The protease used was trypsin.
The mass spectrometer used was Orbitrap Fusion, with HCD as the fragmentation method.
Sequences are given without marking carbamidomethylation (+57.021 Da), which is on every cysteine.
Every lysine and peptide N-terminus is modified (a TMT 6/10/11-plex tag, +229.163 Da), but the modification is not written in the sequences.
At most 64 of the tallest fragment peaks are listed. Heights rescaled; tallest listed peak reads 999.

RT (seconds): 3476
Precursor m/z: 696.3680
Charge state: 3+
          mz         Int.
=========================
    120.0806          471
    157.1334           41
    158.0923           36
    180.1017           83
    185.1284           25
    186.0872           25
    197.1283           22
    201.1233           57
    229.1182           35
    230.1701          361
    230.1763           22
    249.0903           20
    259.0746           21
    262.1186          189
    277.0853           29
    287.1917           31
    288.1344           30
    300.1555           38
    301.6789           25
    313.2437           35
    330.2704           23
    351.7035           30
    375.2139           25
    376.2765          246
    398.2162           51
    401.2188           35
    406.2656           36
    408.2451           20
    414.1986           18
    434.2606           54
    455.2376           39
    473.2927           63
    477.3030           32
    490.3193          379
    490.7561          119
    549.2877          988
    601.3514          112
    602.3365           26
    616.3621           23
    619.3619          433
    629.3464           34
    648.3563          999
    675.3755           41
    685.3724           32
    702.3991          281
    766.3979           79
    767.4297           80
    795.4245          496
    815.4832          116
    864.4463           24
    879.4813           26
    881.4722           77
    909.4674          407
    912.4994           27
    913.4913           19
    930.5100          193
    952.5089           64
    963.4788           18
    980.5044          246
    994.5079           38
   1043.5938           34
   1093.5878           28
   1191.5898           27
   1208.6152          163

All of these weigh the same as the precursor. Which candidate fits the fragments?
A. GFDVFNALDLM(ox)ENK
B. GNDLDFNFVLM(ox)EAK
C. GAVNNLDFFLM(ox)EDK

A fits best.

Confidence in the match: 0.99
Peak annotations: 376.2765 y1 +K, 490.3193 y2 +N, 619.3619 y3 +E, 766.3979 y4 +M(ox), 879.4813 y5 +L, 994.5079 y6 +D, 287.1917 b1 +G, 434.2606 b2 +F, 549.2877 b3 +D, 648.3563 b4 +V, 795.4245 b5 +F, 909.4674 b6 +N, 980.5044 b7 +A, 1093.5878 b8 +L, 1208.6152 b9 +D, 473.2927 y2-NH3, 601.3514 y3-H2O, 602.3365 y3-NH3, 702.3991 y4-CH4SO, 815.4832 y5-CH4SO, 930.5100 y6-CH4SO, 1043.5938 y7-CH4SO, 963.4788 b7-NH3, 1191.5898 b9-NH3, 406.2656 a2, 767.4297 a5, 881.4722 a6, 952.5089 a7, 157.1334 internal AL-CO, 158.0923 internal NA-CO, 185.1284 internal AL, 186.0872 internal NA, 201.1233 internal LD-CO, 229.1182 internal LD, 249.0903 internal M(ox)E-CO, 259.0746 internal M(ox)E-H2O, 262.1186 internal FN, 277.0853 internal M(ox)E, 300.1555 internal ALD, 414.1986 internal NALD, 120.0806 Imm-F, 230.1701 whole tag